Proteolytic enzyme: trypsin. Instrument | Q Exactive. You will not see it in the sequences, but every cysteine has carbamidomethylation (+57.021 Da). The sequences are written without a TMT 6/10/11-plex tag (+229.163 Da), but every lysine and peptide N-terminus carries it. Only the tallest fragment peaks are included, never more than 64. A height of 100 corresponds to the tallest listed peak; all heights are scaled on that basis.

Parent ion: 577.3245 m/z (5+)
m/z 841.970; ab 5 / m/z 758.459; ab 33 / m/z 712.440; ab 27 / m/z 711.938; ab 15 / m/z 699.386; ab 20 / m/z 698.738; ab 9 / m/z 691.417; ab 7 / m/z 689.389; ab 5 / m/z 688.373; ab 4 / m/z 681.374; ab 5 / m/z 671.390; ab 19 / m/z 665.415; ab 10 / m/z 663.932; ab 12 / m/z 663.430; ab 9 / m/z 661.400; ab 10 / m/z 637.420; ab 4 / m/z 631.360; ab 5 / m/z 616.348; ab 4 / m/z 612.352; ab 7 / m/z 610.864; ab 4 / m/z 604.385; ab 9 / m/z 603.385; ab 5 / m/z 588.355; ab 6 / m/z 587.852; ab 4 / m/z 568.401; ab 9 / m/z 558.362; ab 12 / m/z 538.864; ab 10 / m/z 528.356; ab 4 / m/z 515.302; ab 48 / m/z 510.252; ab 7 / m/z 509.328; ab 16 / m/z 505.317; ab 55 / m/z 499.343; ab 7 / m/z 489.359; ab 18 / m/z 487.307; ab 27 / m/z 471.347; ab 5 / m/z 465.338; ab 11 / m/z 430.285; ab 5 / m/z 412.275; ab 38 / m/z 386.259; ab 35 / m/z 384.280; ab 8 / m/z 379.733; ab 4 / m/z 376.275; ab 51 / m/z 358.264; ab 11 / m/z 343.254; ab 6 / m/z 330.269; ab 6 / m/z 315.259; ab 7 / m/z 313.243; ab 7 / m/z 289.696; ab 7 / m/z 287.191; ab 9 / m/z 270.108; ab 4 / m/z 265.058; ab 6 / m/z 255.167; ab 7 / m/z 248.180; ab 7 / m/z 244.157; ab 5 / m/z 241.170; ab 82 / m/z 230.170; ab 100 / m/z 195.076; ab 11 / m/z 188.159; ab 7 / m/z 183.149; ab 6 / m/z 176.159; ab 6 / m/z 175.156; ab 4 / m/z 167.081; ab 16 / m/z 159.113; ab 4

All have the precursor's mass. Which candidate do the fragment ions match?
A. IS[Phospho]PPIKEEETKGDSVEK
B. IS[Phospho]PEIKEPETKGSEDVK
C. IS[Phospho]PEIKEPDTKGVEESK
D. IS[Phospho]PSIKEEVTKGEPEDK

The answer is A. The counts of b and y ions that match are 9 for A, 5 for B, 4 for C and 3 for D.

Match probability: 0.99
Interpreted peaks: 230.17 is tag ion, 244.16 is y2-18^2, 315.26 is a1, 343.25 is b1, 358.26 is y1-18, 376.28 is y1, 412.28 is b2-98, 487.31 is y2-18, 505.32 is y2, 509.33 is b3-98, 510.25 is b2, 538.86 is b6-98^2, 568.40 is internal PIK, 587.85 is b6^2, 588.36 is internal ETK, 603.39 is b7-98^2, 604.39 is y3, 610.86 is y7^2, 616.35 is internal KEE, 631.36 is internal TKGD, 689.39 is y12^3, 691.42 is y4